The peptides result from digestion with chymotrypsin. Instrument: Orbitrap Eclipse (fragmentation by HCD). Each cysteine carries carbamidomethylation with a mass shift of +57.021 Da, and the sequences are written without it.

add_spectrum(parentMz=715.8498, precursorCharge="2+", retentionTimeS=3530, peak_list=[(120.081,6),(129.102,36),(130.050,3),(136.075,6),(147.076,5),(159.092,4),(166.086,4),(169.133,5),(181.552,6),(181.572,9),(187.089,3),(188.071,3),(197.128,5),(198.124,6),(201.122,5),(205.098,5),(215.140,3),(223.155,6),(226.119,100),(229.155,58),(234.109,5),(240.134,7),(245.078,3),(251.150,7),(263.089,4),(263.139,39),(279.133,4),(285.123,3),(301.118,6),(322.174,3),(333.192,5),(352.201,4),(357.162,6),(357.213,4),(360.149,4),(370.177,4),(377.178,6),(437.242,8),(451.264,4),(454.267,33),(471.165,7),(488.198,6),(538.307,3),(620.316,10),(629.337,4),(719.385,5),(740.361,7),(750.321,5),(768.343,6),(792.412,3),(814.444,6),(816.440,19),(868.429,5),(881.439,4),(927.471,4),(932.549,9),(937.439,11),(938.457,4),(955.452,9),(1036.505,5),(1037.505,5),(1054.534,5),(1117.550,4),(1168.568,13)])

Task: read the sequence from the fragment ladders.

Precursor m/z 715.8498, charge 2+, neutral mass 1429.685 Da.

y ladder from the C-terminus, baseline water + proton = 19.018:
y1 166.086: +147.068 = F
y2 263.139: +97.053 = P
y3 377.178: +114.039 = N
Intact peptide (MH+) less the final y ion: 1053.51 = residues left unassigned

Take a proton (1.007) as the start and read the b series from the N-terminus:
b2 251.150: +250.143 = a gap, perhaps H + L/I
b3 352.201: +101.051 = T
b4 451.264: +99.063 = V
b5 538.307: +87.043 = S
b7 740.361: +202.054 = a gap, perhaps D + S
b8 868.429: +128.068 = Q
b9 955.452: +87.023 = S
b10 1054.534: +99.082 = V
b11 1168.568: +114.034 = N
From the last b ion to the whole peptide (MH+, less water): 244.11 = a gap, perhaps F + P, or L/I + M

That gives [250.143 Da]TVS[202.054 Da]QSVNPF; these steps do not settle the rest.

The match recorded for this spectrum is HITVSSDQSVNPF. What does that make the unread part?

250.143 Da is HI, whose residues add up to 250.143.
202.054 Da is SD, whose residues add up to 202.059.
Its calculated mass is 1429.684 Da, and the precursor gives 1429.685.

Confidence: very strong
Fragment matches: y1 166.086 | y2 263.139 | y3 377.178 | b2 251.150 | b3 352.201 | b4 451.264 | b5 538.307 | b7 740.361 | b8 868.429 | b9 955.452 | b10 1054.534 | b11 1168.568 | y3-NH3 360.149 | b9-H2O 937.439 | b10-H2O 1036.505 | b10-NH3 1037.505 | a2 223.155 | imm(F) 120.081